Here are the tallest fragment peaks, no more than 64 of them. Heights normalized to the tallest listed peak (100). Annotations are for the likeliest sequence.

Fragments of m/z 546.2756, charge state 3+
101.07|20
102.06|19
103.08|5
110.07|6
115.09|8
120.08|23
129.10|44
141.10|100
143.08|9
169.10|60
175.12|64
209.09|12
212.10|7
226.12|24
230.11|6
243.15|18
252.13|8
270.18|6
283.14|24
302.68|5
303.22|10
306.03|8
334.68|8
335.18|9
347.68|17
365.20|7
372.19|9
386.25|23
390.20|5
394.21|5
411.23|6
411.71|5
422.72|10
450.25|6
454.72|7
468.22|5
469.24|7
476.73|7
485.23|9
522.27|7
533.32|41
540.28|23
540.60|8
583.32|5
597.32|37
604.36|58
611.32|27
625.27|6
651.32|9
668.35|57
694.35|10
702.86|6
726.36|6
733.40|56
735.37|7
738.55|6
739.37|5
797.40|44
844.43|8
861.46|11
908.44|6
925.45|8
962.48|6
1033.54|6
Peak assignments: immonium Q 101.07, immonium E 102.06, immonium F 120.08, a2 141.10, b2 169.10, y1 175.12, TQ-H2O internal 212.10, TQ internal 230.11, NK internal 243.15, b3 283.14, y5-CH4SO^2 302.68, y2 303.22, y5^2 334.68, b7-H2O^2 347.68, NKE internal 372.19, y3-CH4SO 386.25, y6-H2O^2 390.20, b4-NH3 394.21, b4 411.23, b8-H2O^2 411.71, y3 450.25, y7-NH3^2 454.72, b9-NH3^2 476.73, b9^2 485.23, b5-H2O 522.27, y4-CH4SO 533.32, b5 540.28, parent-NH3^3 540.60, a6 583.32, y4 597.32, y5-CH4SO 604.36, b6 611.32, y5-NH3 651.32, y5 668.35, b7-H2O 694.35, y12-NH3^2 726.36, y6-CH4SO 733.40, y6 797.40, y7-CH4SO 861.46, y7-NH3 908.44, y7 925.45, y9-CH4SO 1033.54
Interpretation: (+26)-AANKEATQEAFM(ox)KR
Match confidence: fairly confident, 90%
Modified residues: an acetaldehyde adduct on the N-terminus and oxidation on M12; Monoisotopic mass: 1635.8039 Da; Precursor error: +0.7 ppm; Explained intensity: 81%; Bonds covered: 12 of 13; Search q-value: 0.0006; Protein's organism: Homo sapiens; Observed mass: 1635.805 Da

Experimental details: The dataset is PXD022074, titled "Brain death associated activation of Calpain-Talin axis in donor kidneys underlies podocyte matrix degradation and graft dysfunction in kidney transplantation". Sample species: Homo sapiens. Recorded for this sample: run type: fraction series; material: kidney cortex biopsy, pooled; fraction: gel slice 15. Digestion: trypsin. Mass spectrometer: Q Exactive HF.